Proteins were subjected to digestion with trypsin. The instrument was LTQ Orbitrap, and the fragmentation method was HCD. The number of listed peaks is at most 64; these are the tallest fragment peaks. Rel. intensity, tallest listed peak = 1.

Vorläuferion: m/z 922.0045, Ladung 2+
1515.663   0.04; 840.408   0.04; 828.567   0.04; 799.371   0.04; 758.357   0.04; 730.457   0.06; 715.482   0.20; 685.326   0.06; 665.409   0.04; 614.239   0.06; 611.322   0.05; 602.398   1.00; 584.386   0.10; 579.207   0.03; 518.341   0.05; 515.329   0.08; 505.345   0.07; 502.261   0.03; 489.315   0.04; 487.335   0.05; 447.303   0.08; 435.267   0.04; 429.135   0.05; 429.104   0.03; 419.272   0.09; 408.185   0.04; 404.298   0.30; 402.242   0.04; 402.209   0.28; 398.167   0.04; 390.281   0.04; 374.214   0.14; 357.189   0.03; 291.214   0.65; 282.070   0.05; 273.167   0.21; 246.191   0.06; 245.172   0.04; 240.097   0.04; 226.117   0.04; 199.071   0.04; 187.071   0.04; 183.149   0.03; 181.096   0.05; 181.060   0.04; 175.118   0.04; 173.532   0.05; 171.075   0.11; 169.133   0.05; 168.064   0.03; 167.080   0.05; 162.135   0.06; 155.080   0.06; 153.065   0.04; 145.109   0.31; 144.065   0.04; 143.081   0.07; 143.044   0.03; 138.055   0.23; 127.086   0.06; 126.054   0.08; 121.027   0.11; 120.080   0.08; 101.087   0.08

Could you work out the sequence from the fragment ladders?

The precursor's neutral mass is 1841.994 Da, given m/z 922.0045 and charge 2+.

y series, reading in from the C-terminus, initial value water plus a proton (19.018):
y1 291.214: +272.196 = K(+144.10)
y2 404.298: +113.084 = L/I
y3 505.345: +101.047 = T
y4 602.398: +97.053 = P
y5 715.482: +113.084 = L/I
y6 828.567: +113.085 = L/I
Delta (MH+ - last y): 1014.43 = an unresolved gap

b series, N-terminal end first, starting from the mass of a proton (1.007):
b1 273.167: +272.160 = Q with the terminal +144.10
b2 402.209: +129.042 = E
b? 685.326: +283.117 = a gap (could be P + W, in either order)
b? 799.371: +114.045 = N

Given the precursor mass, the b ion at 799.371 and the y ion at 828.567 break bonds that are 216.07 apart: a gap (could be D + T, or E + S, in either order)

Together the steps give [+144.1021]-QE[gap 283.117]N[gap 216.07]LLPTLK[+144.1021], with each open stretch written as its mass. L stands for leucine or isoleucine, which have the same mass.

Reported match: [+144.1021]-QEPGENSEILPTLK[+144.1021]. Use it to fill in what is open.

283.117: PGE, 283.117 by calculation
216.07: SE, 216.075 by calculation
The whole peptide comes to 1841.998 Da, against 1841.994 measured.

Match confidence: 99%
Peak labels: 127.086 (int(PG-CO)), 145.109 (tag ion), 155.080 (int(PG)), 187.071 (int(GE)), 245.172 (a1), 273.167 (b1), 291.214 (y1), 374.214 (a2), 398.167 (int(PGEN)), 402.209 (b2), 404.298 (y2), 487.335 (y3-H2O), 505.345 (y3), 584.386 (y4-H2O), 602.398 (y4), 614.239 (int(PGENSE)), 685.326 (b5), 715.482 (y5), 799.371 (b6), 828.567 (y6)